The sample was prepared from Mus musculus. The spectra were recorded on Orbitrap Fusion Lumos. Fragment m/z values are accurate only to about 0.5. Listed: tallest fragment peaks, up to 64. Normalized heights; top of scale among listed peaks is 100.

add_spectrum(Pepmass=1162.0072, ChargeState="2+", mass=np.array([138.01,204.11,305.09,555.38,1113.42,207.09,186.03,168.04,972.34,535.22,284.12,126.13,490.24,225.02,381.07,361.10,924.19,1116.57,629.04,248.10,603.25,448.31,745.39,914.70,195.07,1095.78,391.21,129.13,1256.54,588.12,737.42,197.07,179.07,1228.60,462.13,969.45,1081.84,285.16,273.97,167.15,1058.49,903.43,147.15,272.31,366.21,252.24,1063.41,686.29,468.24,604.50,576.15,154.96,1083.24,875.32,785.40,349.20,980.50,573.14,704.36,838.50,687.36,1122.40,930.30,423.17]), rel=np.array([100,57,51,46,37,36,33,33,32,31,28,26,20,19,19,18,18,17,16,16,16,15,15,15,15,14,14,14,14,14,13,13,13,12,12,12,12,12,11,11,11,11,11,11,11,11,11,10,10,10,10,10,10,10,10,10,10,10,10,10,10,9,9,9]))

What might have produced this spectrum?
* HS[Phospho]PGEITGPGGHFMTSDSSLTK - confident

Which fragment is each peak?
{"y1+": 147.15, "y2+": 248.10, "y4+": 448.31, "y5+": 535.22, "y7+": 737.42, "y8+": 838.50, "y9+": 969.45, "y10+": 1116.57, "b2+": 305.09, "b5+": 588.12, "y1-H2O+": 129.13, "b2-H3PO4+": 207.09, "b5-H3PO4+": 490.24, "b6-H3PO4+": 603.25, "b7-H3PO4+": 704.36, "b11-H3PO4+": 972.34, "b12-H3PO4++": 555.38, "b13-H3PO4+": 1256.54, "b13-H3PO4++": 629.04, "y3+ or b4-H3PO4+": 361.10, "prec-H3PO4++": 1113.42}

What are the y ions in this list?
y1, y2, y4, y5, y7, y8, y9 and y10.